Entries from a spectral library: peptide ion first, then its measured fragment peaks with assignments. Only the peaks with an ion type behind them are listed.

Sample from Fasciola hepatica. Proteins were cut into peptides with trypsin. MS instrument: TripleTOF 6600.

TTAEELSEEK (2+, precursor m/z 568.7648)
130.086	14	y1-NH3
175.109	23	a2
185.092	6	b2-H2O
203.104	20	b2
256.132	8	b3-H2O
492.233	13	y4
605.308	18	y5
627.307	1	b6-H2O
645.308	2	b6
716.344	2	y6-H2O
734.354	17	y6
845.385	3	y7-H2O
863.402	37	y7
916.427	3	y8-H2O
934.442	100	y8
1035.480	8	y9
How sure: near certain